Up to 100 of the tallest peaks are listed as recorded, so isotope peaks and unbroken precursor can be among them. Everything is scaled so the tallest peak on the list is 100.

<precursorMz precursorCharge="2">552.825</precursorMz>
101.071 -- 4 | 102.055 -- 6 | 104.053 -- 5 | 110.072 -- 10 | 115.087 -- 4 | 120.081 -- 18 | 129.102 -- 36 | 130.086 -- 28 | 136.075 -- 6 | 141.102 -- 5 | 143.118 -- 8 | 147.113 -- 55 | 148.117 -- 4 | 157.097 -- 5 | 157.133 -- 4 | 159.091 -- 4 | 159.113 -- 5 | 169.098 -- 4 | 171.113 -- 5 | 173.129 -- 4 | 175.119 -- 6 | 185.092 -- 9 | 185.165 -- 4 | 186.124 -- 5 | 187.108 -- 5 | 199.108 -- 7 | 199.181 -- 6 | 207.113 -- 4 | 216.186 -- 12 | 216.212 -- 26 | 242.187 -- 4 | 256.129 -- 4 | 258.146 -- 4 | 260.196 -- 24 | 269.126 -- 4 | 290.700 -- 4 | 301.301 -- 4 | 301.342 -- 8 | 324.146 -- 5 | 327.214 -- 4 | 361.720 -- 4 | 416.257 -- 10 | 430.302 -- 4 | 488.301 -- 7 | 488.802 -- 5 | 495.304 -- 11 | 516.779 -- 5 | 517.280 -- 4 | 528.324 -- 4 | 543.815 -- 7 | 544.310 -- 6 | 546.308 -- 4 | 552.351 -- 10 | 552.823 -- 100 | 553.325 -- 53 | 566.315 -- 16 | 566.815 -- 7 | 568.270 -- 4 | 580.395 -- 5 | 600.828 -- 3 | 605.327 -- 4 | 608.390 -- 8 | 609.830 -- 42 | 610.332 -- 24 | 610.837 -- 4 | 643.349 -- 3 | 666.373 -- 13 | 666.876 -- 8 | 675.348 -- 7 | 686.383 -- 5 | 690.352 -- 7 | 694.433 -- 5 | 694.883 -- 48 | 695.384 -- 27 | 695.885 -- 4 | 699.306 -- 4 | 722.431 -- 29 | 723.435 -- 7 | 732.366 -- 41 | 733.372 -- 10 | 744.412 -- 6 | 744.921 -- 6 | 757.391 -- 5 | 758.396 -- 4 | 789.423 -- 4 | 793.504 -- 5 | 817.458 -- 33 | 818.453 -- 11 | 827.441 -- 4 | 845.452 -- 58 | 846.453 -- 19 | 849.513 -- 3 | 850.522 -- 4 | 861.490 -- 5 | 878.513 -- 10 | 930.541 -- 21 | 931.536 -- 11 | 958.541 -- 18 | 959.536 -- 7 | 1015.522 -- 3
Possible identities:
* ERLFEGIIK (very strong, 99%)
PTMs: none
Calculated monoisotopic mass: 1103.6339 Da
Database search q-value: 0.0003
Species: Mus musculus
Peaks accounted for:
102.055  a1
120.081  imm F
129.102  y1-H2O
130.086  y1-NH3
147.113  y1
148.117  y1 isotope
242.187  y2-H2O
260.196  y2
269.126  b2-NH3
430.302  y4
488.301  y8++
488.802  y8++ isotope
543.815  precursor-H2O++
544.310  precursor-NH3++
546.308  b4
552.823  precursor++
553.325  precursor++ isotope
675.348  b5
732.366  b6
733.372  b6 isotope
817.458  a7
827.441  b7-H2O
845.452  b7
846.453  b7 isotope
930.541  a8
931.536  a8 isotope
958.541  b8
959.536  b8 isotope
Probable co-eluting peptide: HWPFMVVNDAGRPK/3 at m/z 551.95, with b2 324.146, y5 528.324, b4 568.270, y6 643.349, b5 699.306, y7 757.391

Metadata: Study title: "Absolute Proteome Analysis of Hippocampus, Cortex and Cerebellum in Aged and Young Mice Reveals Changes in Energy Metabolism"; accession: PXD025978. Material from Mus musculus was analysed. Recorded for this sample: strain: C57BL/10J; extract: SDS lysate, MED FASP LysC and trypsin digest. Proteins were digested with trypsin. Setup: Q Exactive HF, HCD.